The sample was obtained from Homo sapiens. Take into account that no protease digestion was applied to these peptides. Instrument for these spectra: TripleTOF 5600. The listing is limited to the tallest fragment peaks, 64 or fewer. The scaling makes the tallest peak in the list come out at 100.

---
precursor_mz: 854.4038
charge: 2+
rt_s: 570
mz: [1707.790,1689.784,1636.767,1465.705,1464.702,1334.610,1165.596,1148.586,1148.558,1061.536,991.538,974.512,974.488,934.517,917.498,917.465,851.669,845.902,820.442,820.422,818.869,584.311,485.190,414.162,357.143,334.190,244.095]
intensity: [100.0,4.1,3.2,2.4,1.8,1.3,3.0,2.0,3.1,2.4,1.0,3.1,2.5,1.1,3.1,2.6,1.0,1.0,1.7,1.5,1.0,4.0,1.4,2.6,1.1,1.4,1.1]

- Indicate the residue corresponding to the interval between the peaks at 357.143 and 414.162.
  Delta = 57.019; match: glycine (G) (residue mass 57.021).

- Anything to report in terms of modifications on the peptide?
  Yes. Present: acetylation on the N-terminus.

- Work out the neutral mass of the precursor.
  Computed: 1706.793 Da. Method: (m/z − 1.00728) × 2.

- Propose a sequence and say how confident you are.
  {"(+42.01)-AENGESSGPPRPSRGPA": "99%"}

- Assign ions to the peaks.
  584.311 y6; 934.517 y9; 991.538 y10; 1165.596 y12; 1465.705 y15; 357.143 b3; 414.162 b4; 1464.702 b14; 820.442 y8-NH3; 917.498 y9-NH3; 974.512 y10-NH3; 1061.536 y11-NH3; 1148.586 y12-NH3; 845.902 prec-NH3++; 1707.790 prec

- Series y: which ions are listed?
  y6, y9, y10, y12 and y15.

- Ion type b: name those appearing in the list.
  b3, b4 and b14.

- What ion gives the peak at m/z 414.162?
  For m/z 414.162, the assignment is b4: the first 4 residues (AENG), charge 1+.